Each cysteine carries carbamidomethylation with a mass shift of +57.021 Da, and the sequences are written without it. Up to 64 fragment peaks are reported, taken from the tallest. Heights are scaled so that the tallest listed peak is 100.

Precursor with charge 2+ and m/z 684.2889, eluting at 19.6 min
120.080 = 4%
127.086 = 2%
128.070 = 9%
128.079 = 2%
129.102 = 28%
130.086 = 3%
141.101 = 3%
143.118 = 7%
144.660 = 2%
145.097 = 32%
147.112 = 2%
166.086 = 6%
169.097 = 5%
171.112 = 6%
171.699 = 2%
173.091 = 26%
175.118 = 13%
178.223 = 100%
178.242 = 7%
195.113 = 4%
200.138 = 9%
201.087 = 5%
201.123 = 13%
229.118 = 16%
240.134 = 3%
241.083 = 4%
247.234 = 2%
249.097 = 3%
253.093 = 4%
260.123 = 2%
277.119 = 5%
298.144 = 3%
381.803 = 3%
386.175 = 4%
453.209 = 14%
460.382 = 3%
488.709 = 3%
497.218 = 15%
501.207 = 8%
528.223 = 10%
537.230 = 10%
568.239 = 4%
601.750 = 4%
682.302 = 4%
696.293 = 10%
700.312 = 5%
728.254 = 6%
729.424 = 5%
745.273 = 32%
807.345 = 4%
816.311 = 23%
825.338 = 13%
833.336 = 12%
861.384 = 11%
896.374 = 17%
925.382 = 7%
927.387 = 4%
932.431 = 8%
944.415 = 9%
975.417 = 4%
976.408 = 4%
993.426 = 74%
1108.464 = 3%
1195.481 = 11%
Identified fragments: 175.118: y1 +R, 453.209: y3 +YD, 568.239: y4 +D, 696.293: y5 +Q, 825.338: y6 +E, 896.374: y7 +A, 993.426: y8 +P, 497.218: y8²⁺, 1108.464: y9 +D, 1195.481: y10 +S, 173.091: b2 +TA, 260.123: b3 +S, 975.417: y8-H2O, 976.408: y8-NH3, 488.709: y8-NH3²⁺, 145.097: a2
Candidate: TASDPAEQDYDR (0.99)
Mods: none
Chemical formula: C55H82N16O25
Calculated monoisotopic mass: 1366.5637 Da
Precursor error: -0.3 ppm
Share of listed intensity explained: 37%
Bonds covered: 9 of 11
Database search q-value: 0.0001

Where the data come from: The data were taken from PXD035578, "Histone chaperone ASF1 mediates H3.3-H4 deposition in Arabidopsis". In terms of species, the sample is from Arabidopsis thaliana. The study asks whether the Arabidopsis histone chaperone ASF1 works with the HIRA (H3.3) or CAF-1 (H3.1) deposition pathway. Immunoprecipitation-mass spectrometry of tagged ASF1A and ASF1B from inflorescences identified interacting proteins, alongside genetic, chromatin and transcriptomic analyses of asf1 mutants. Sample details: strain: Col-0; method: IP-MS, 140 min gradient, Orbitrap. The digesting enzyme was trypsin. Fragmentation mode: HCD.